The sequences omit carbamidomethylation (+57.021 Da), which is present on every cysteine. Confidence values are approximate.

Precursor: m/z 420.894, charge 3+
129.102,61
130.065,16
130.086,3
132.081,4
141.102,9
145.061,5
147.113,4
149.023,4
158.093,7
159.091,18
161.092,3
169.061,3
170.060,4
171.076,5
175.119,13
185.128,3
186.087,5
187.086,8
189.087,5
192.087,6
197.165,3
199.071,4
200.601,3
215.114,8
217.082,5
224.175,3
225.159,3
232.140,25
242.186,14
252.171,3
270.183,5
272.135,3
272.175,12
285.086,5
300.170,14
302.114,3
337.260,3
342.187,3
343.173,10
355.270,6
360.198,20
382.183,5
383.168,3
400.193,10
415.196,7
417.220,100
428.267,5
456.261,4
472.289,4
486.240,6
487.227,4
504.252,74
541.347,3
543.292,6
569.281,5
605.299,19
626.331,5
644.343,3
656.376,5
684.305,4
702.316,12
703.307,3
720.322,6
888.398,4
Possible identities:
  LKLWDTSGQGR (prob. 0.98)
Theoretical neutral mass: 1259.6622 Da
Explained intensity: 72%
Cleavages seen: 9 of 10
Assigned peaks:
129.102,61 [n/a]
130.065,16 [n/a]
130.086,3 [n/a]
132.081,4 [n/a]
141.102,9 [n/a]
145.061,5 [int(SG)]
147.113,4 [n/a]
149.023,4 [n/a]
158.093,7 [y1-NH3]
159.091,18 [imm W]
161.092,3 [int(TS-CO)]
169.061,3 [n/a]
170.060,4 [n/a]
171.076,5 [int(TS-H2O)]
175.119,13 [y1]
185.128,3 [n/a]
186.087,5 [int(GQ)]
187.086,8 [n/a]
189.087,5 [int(TS)]
192.087,6 [n/a]
197.165,3 [n/a]
199.071,4 [int(DT-H2O)]
200.601,3 [y4-NH3++]
215.114,8 [y2-NH3]
217.082,5 [int(DT)]
224.175,3 [b2-H2O]
225.159,3 [b2-NH3]
232.140,25 [y2]
242.186,14 [b2]
252.171,3 [n/a]
270.183,5 [n/a]
272.135,3 [n/a]
272.175,12 [int(LW-CO)]
285.086,5 [n/a]
300.170,14 [int(LW)]
302.114,3 [int(WD)]
337.260,3 [b3-H2O]
342.187,3 [y3-H2O]
343.173,10 [y3-NH3]
355.270,6 [b3]
360.198,20 [y3]
382.183,5 [n/a]
383.168,3 [n/a]
400.193,10 [y4-NH3]
415.196,7 [int(LWD)]
417.220,100 [y4]
428.267,5 [int(KLW)]
456.261,4 [n/a]
472.289,4 [n/a]
486.240,6 [y5-H2O]
487.227,4 [y5-NH3]
504.252,74 [y5]
541.347,3 [b4]
543.292,6 [int(KLWD)]
569.281,5 [n/a]
605.299,19 [y6]
626.331,5 [n/a]
644.343,3 [n/a]
656.376,5 [b5]
684.305,4 [n/a]
702.316,12 [y7-H2O]
703.307,3 [y7-NH3]
720.322,6 [y7]
888.398,4 [y8-H2O]

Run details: The sample was obtained from Homo sapiens. The enzyme used for digestion was trypsin. The fragmentation method was HCD.